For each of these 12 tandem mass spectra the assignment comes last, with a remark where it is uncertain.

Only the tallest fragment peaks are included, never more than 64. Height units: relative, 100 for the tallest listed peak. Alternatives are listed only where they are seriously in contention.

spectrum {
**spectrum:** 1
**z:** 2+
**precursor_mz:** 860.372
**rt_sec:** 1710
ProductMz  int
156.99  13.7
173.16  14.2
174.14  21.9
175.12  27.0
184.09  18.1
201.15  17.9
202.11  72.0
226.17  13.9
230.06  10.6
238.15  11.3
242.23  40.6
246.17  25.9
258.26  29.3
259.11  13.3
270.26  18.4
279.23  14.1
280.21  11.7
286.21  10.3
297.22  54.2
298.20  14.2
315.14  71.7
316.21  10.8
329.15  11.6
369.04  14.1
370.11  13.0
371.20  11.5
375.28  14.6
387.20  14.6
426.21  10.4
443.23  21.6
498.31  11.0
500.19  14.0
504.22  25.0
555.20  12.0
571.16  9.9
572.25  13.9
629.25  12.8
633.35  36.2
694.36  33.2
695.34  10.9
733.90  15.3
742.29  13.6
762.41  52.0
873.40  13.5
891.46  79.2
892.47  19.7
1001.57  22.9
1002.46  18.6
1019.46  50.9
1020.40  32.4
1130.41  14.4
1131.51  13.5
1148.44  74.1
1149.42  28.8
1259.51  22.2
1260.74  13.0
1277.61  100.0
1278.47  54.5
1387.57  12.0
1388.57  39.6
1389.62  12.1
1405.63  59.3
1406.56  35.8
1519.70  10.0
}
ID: NSLQEQ[+0.9840]QEEEEEAR (30%); alternatively NSLQEQQ[+0.9840]EEEEEAR (10%)
Positional isomers that this scan does not fully resolve.
Ion assignments under the best match:
* 174.14 = a2
* 175.12 = y1
* 184.09 = b2-H2O
* 202.11 = b2
* 246.17 = y2
* 297.22 = b3-H2O
* 315.14 = b3
* 375.28 = y3
* 426.21 = b4-NH3
* 443.23 = b4
* 504.22 = y4
* 555.20 = b5-NH3
* 572.25 = b5
* 633.35 = y5
* 762.41 = y6
* 873.40 = y7-H2O
* 891.46 = y7
* 892.47 = y7 isotope
* 1019.46 = y8
* 1020.40 = y8 isotope
* 1148.44 = y9
* 1149.42 = y9 isotope
* 1259.51 = y10-H2O
* 1277.61 = y10
* 1278.47 = y10 isotope
* 1387.57 = y11-H2O
* 1388.57 = y11-NH3
* 1389.62 = y11-NH3 isotope
* 1405.63 = y11
* 1406.56 = y11 isotope

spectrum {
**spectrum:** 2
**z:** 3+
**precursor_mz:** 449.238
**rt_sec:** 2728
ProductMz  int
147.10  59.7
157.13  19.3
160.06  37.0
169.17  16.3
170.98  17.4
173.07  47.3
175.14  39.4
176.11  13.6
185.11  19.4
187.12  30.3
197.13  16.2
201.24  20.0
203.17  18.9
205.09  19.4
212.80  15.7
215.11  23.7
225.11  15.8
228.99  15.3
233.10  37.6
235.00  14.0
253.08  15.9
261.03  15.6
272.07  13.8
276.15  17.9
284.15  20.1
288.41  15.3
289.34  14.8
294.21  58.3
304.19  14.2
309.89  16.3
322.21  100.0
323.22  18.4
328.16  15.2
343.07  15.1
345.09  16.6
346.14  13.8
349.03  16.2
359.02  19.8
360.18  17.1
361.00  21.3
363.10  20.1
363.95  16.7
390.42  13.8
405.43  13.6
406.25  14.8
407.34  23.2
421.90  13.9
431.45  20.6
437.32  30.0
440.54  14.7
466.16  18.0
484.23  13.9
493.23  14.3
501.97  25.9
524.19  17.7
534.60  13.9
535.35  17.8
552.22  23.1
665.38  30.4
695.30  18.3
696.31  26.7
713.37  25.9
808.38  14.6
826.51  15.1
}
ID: LTEHN[+0.9840]ETILFK (95%)
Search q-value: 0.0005
Ion assignments:
* 147.10 = y1
* 187.12 = a2
* 197.13 = b2-H2O
* 215.11 = b2
* 294.21 = y2
* 363.10 = b6++
* 407.34 = y3
* 501.97 = y8++
* 826.51 = b7

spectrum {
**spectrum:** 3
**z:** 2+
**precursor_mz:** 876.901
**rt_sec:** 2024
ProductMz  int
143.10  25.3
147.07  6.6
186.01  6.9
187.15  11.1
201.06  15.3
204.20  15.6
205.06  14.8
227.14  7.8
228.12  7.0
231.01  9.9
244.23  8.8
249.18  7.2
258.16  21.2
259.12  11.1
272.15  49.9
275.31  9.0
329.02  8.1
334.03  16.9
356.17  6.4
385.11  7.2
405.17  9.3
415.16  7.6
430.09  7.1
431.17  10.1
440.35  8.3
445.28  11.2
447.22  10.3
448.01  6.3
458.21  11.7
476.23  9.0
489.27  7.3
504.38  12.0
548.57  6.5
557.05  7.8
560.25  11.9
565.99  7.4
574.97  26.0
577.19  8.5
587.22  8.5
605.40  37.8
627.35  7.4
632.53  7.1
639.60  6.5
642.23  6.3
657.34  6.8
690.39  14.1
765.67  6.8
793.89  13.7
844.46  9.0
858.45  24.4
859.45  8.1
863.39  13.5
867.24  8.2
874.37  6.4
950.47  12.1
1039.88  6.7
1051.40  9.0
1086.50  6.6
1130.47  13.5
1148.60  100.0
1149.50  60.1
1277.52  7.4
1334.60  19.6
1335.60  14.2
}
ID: AAEFGEPTSEQ[+0.9840]TGTAAGK (95%)
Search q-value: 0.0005
Ion assignments:
* 143.10 = b2
* 147.07 = y1
* 187.15 = y2-NH3
* 204.20 = y2
* 244.23 = a3
* 258.16 = y3-NH3
* 272.15 = b3
* 275.31 = y3
* 447.22 = y5
* 458.21 = b5-H2O
* 476.23 = b5
* 504.38 = y6
* 565.99 = y12-H2O++
* 574.97 = y12++
* 587.22 = b6-H2O
* 605.40 = y7
* 639.60 = y13++
* 863.39 = y9
* 950.47 = y10
* 1051.40 = y11
* 1130.47 = b11-H2O
* 1148.60 = y12
* 1149.50 = y12 isotope
* 1277.52 = y13
* 1334.60 = y14
* 1335.60 = y14 isotope

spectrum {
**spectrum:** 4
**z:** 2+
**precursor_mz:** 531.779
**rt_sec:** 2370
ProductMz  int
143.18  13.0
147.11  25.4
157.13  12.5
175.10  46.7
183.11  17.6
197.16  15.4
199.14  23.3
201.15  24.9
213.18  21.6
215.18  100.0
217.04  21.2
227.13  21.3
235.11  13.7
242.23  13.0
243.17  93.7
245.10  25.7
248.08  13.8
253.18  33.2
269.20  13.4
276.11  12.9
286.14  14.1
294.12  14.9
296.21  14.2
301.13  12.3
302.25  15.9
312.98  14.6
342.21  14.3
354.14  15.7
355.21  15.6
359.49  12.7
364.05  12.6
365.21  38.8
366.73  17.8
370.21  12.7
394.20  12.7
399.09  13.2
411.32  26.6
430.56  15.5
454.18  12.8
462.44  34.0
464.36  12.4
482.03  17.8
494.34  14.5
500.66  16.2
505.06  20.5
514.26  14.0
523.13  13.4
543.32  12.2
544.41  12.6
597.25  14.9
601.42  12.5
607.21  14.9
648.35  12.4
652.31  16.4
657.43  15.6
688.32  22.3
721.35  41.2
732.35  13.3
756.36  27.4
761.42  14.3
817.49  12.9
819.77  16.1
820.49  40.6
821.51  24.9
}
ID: LEVNLQ[+0.9840]AM[+15.9949]K (98%)
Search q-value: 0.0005
Ion assignments:
* 147.11 = y1
* 215.18 = a2
* 243.17 = b2
* 276.11 = y2-H2O
* 294.12 = y2
* 342.21 = b3
* 365.21 = y3
* 494.34 = y4
* 721.35 = y6
* 820.49 = y7
* 821.51 = y7 isotope

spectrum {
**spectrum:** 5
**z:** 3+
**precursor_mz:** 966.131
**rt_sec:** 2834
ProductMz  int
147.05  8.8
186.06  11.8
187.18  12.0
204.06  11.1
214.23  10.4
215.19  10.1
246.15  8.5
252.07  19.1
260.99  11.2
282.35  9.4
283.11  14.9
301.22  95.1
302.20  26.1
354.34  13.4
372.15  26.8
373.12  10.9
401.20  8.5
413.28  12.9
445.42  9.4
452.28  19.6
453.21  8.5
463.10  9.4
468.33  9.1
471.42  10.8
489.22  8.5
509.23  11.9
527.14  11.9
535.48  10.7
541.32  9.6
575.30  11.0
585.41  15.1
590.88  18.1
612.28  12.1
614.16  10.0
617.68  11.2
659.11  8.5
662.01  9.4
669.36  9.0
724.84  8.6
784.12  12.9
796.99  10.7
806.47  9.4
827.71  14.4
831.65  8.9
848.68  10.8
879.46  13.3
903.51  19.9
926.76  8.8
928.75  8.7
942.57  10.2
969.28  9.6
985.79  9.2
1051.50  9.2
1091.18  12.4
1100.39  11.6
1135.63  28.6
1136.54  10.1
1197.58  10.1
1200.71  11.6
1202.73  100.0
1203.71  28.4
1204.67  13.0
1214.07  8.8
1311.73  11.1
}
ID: NHKEEMSQLTGQN[+0.9840]SGDVNVEINVAPGK (35%); alternatively NHKEEMSQLTGQ[+0.9840]NSGDVNVEINVAPGK (35%); alternatively NHKEEMSQ[+0.9840]LTGQNSGDVNVEINVAPGK (20%)
Positional isomers that this scan does not fully resolve.
Ion assignments under the best match:
* 147.05 = y1
* 186.06 = y2-H2O
* 204.06 = y2
* 252.07 = b2
* 283.11 = y3-H2O
* 301.22 = y3
* 372.15 = y4
* 471.42 = y5
* 509.23 = b4
* 585.41 = y6
* 879.46 = b16++
* 985.79 = b18++
* 1091.18 = b20-H2O++
* 1100.39 = b20++
* 1311.73 = y13

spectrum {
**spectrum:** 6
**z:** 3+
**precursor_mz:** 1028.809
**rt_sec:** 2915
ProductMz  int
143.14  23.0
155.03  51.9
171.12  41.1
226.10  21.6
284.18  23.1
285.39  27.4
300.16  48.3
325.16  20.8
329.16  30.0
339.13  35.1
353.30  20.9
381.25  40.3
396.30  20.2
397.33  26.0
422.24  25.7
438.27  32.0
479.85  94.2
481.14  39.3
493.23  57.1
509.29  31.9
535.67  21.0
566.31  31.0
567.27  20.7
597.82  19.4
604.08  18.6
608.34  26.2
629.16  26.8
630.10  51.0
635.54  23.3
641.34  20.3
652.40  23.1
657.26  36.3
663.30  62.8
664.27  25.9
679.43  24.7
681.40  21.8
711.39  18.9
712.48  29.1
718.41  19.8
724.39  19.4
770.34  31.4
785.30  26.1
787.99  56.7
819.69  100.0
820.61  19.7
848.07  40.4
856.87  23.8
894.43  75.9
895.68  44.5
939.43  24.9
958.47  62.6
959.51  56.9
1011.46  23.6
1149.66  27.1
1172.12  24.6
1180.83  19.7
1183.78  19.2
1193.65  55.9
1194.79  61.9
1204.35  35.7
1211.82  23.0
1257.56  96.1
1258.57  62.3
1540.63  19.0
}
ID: GLPGPP[+15.9949]GAP[+15.9949]GPQGFQGPPGEP[+15.9949]GEP[+15.9949]GASGPM[+15.9949]GPR (15%); alternatively GLP[+15.9949]GPP[+15.9949]GAPGPQGFQGPPGEP[+15.9949]GEP[+15.9949]GASGPM[+15.9949]GPR (10%); alternatively GLP[+15.9949]GPPGAP[+15.9949]GPQGFQGPPGEP[+15.9949]GEP[+15.9949]GASGPM[+15.9949]GPR (5%)
Positional isomers that this scan does not fully resolve.
Ion assignments under the best match:
* 143.14 = a2
* 171.12 = b2
* 325.16 = b4
* 329.16 = y3
* 422.24 = b5
* 479.85 = y10++
* 630.10 = y6
* 663.30 = b8
* 664.27 = b8 isotope
* 724.39 = b16++
* 770.34 = y8-H2O or y16++
* 819.69 = y17++
* 848.07 = y18++
* 958.47 = y10
* 1211.82 = y25++
* 1257.56 = y13
* 1258.57 = y13 isotope
* 1540.63 = y16

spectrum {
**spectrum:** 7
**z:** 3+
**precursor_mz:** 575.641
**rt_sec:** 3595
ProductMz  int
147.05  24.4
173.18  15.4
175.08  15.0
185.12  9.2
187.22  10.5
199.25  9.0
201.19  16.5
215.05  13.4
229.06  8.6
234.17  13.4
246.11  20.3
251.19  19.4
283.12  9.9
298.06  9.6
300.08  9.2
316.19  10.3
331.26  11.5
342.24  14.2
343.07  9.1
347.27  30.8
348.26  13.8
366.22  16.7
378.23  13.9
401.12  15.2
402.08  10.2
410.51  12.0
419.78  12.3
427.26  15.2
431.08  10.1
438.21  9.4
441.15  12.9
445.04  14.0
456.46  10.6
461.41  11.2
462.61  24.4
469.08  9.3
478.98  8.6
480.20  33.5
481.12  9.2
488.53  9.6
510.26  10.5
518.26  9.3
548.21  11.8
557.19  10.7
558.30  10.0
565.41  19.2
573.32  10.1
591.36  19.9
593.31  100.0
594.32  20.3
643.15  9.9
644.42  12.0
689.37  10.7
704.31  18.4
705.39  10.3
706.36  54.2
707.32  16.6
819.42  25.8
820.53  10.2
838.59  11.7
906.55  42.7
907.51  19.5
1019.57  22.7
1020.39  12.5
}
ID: LHDNLIISDLEN[+0.9840]TVK (90%)
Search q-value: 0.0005
Ion assignments:
* 147.05 = y1
* 246.11 = y2
* 251.19 = b2
* 347.27 = y3
* 366.22 = b3
* 410.51 = y7++ or b7++
* 480.20 = b4
* 481.12 = b4 isotope
* 510.26 = y9++
* 573.32 = y5-H2O
* 591.36 = y5
* 593.31 = b5
* 594.32 = b5 isotope
* 689.37 = b6-NH3
* 704.31 = y6
* 705.39 = y6 isotope
* 706.36 = b6
* 707.32 = b6 isotope
* 819.42 = y7 or b7
* 906.55 = b8 or y8
* 1019.57 = y9
* 1020.39 = y9 isotope

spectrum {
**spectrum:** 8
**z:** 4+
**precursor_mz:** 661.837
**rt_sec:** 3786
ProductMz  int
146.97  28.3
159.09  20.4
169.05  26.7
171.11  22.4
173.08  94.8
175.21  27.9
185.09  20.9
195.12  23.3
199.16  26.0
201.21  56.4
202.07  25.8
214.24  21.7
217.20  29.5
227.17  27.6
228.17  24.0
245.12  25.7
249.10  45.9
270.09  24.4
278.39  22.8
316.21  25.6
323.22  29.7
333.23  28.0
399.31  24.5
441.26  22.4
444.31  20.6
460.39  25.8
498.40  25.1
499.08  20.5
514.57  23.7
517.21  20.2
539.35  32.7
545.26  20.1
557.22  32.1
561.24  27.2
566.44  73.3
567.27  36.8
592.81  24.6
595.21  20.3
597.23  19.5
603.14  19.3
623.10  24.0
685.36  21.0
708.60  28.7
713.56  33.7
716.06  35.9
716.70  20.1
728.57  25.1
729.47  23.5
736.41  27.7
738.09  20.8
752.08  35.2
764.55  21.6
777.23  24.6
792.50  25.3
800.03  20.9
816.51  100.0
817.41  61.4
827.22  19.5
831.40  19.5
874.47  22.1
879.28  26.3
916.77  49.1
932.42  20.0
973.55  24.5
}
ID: unassigned

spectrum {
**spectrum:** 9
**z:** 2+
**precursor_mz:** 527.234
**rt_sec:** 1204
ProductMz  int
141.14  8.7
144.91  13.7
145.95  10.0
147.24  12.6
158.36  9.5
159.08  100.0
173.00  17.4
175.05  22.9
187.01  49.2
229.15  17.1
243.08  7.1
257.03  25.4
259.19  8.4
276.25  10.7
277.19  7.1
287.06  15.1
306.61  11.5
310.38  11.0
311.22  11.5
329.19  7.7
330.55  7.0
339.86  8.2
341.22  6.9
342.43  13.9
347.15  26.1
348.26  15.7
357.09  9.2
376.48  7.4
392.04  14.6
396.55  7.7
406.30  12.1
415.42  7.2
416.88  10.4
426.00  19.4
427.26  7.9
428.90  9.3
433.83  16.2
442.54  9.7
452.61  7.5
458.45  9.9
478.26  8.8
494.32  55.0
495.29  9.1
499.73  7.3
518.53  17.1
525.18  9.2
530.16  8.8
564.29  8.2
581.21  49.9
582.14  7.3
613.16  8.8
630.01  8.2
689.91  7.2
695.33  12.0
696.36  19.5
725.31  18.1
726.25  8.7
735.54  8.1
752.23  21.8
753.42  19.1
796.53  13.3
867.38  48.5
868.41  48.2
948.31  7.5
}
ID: DAN[+0.9840]GNSFATR (70%); alternatively DANGN[+0.9840]SFATR (20%)
Positional isomers that this scan does not fully resolve.
Ion assignments under the best match:
* 159.08 = a2
* 175.05 = y1
* 187.01 = b2
* 276.25 = y2
* 329.19 = y3-H2O
* 341.22 = b4-H2O
* 347.15 = y3
* 494.32 = y4
* 495.29 = y4 isotope
* 581.21 = y5
* 582.14 = y5 isotope
* 695.33 = y6
* 752.23 = y7
* 867.38 = y8

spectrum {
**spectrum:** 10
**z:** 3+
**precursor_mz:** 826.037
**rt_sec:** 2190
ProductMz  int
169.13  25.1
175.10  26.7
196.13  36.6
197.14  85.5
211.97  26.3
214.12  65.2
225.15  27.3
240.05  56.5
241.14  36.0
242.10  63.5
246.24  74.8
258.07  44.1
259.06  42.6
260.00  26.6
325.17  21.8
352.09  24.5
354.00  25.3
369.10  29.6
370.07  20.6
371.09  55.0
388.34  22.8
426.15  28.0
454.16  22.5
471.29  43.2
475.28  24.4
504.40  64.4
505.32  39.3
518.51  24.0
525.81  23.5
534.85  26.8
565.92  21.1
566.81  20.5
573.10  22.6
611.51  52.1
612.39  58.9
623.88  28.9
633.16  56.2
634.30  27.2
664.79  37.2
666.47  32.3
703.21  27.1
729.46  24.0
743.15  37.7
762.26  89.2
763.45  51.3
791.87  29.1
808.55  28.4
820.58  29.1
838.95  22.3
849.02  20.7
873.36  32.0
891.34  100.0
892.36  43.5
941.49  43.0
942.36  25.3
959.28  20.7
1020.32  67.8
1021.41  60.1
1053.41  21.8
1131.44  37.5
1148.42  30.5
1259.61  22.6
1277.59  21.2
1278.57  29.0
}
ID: QLEEEKNSLQEQQ[+0.9840]EEEEEAR (80%); alternatively QLEEEKNSLQEQ[+0.9840]QEEEEEAR (15%)
Positional isomers that this scan does not fully resolve.
Ion assignments under the best match:
* 175.10 = y1
* 214.12 = a2
* 225.15 = b2-NH3
* 242.10 = b2
* 246.24 = y2
* 371.09 = b3
* 633.16 = y5
* 634.30 = y5 isotope
* 664.79 = b11++
* 703.21 = y11++
* 762.26 = y6
* 763.45 = y6 isotope
* 849.02 = b14-H2O++
* 891.34 = y7
* 892.36 = y7 isotope
* 1020.32 = y8
* 1053.41 = y17++ or b9-H2O
* 1148.42 = y9
* 1277.59 = y10

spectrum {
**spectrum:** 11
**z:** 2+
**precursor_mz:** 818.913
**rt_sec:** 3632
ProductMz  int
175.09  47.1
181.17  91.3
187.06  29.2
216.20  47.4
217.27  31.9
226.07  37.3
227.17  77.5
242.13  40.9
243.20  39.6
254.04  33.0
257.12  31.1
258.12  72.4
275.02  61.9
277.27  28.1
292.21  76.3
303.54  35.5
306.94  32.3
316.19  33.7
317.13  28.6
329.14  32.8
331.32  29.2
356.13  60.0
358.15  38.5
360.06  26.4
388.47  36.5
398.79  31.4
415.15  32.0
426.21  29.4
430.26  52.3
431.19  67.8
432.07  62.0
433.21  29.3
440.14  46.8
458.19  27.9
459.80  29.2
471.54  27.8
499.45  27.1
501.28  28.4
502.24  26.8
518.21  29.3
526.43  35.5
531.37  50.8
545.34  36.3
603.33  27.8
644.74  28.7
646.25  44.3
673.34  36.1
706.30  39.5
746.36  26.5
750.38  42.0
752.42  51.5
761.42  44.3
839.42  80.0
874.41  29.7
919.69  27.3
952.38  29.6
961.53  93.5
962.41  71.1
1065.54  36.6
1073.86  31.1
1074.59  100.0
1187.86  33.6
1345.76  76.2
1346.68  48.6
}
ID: YQGTILSIDDNLQ[+0.9840]R (55%); alternatively YQGTILSIDDN[+0.9840]LQR (40%)
Positional isomers that this scan does not fully resolve.
Ion assignments under the best match:
* 175.09 = y1
* 292.21 = b2
* 331.32 = b3-H2O
* 531.37 = y4
* 545.34 = b5-H2O
* 646.25 = y5
* 673.34 = y12++
* 746.36 = b7-NH3
* 761.42 = y6
* 874.41 = y7
* 961.53 = y8
* 962.41 = y8 isotope
* 1074.59 = y9
* 1187.86 = y10
* 1345.76 = y12
* 1346.68 = y12 isotope

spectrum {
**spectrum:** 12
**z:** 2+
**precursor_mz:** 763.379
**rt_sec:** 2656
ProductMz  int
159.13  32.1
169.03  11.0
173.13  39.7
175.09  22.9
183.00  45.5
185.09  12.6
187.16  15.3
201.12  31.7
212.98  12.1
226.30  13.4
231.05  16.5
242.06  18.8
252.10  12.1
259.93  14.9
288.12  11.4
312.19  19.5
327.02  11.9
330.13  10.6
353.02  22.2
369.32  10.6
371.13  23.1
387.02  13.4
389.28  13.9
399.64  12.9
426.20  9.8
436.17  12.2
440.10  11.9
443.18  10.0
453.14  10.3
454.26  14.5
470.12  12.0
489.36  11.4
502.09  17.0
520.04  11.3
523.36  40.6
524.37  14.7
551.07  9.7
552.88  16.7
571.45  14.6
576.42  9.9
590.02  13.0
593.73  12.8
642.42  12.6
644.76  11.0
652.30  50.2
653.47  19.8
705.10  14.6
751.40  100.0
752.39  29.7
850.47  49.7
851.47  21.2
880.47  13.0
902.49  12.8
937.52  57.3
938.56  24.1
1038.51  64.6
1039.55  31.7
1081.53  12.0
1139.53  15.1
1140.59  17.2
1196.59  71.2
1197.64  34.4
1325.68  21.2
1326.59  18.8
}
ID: VTQ[+0.9840]GTTSVVQ[+0.9840]SFNR (95%); alternatively VTQ[+0.9840]GTTSVVQSFN[+0.9840]R (5%)
Positional isomers that this scan does not fully resolve.
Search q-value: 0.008
Ion assignments under the best match:
* 173.13 = a2
* 175.09 = y1
* 201.12 = b2
* 312.19 = b3-H2O
* 330.13 = b3
* 436.17 = y3
* 520.04 = y9++
* 523.36 = y4
* 524.37 = y4 isotope
* 652.30 = y5
* 653.47 = y5 isotope
* 751.40 = y6
* 752.39 = y6 isotope
* 850.47 = y7
* 851.47 = y7 isotope
* 937.52 = y8
* 938.56 = y8 isotope
* 1038.51 = y9
* 1039.55 = y9 isotope
* 1139.53 = y10
* 1196.59 = y11
* 1197.64 = y11 isotope
* 1325.68 = y12
* 1326.59 = y12 isotope

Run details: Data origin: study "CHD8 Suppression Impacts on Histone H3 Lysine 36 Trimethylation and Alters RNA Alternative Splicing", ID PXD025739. The material is from Homo sapiens. Recorded for this sample: strain: iPSC-derived neural progenitor line GM8330-8; material: nuclear fraction; treatment: CHD8 immunoprecipitation (antibody NB100-60418, C-terminal); extract: co-immunoprecipitate, in-gel trypsin digest. enzyme=trypsin. Spectra were recorded on Orbitrap Fusion using HCD fragmentation. Fragment tolerance: 0.5 m/z.